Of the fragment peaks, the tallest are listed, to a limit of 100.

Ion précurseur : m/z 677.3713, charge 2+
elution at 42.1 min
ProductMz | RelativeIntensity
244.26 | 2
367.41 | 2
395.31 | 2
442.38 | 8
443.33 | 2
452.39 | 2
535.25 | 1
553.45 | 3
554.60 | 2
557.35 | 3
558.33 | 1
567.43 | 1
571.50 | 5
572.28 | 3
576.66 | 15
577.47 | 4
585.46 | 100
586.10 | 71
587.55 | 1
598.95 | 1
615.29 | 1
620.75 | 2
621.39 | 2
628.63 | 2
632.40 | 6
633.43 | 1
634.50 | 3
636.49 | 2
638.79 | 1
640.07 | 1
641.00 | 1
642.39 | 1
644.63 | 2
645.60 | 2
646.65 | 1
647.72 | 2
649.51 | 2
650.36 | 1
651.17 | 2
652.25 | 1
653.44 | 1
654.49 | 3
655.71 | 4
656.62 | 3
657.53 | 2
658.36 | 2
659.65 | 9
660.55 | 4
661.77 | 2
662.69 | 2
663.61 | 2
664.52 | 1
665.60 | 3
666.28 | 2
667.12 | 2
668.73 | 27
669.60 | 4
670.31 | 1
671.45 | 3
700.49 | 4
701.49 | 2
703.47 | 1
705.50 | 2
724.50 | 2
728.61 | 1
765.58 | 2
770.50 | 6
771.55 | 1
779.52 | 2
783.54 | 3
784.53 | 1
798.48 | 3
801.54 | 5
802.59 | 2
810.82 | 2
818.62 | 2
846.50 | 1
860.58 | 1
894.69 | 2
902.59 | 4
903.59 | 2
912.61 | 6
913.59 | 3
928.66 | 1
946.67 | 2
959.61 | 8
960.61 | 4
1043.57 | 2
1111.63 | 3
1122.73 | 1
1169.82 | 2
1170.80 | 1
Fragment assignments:
442.38,y4
571.50,y5
700.49,y6
801.54,y7
902.59,y8
959.61,y9
1169.82,y11
585.46,y11(2+)
452.39,b5
654.49,b7
912.61,b9
576.66,y11-H2O(2+)
668.73,p-H2O(2+)
443.33,y4 13C
701.49,y6 13C
802.59,y7 13C
903.59,y8 13C
913.59,b9 13C
960.61,y9 13C
1170.80,y11 13C
Candidate peptides:
1. LAPLGTTEEPLGR	0.99
Theoretical neutral mass: 1352.7300 Da
Error: -1.4 ppm
Protein: Arf-GAP with GTPase, ANK repeat and PH domain-containing protein 2 (Agap2, Q3UHD9)
Organism: Mus musculus
Cleavage: one end was not made by the enzyme

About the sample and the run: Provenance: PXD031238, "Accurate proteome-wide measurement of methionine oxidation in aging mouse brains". In terms of species, the sample is from Mus musculus. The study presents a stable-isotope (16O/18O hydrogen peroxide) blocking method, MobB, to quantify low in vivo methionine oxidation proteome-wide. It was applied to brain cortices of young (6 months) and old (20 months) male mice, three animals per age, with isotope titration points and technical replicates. Experimental condition: strain: C57BL/6; material: brain cortex. The proteins had been digested by trypsin. For these measurements the instrument was Orbitrap Fusion Lumos and fragmentation was done by CID. Fragment masses are of low resolution, good to about 0.5 m/z.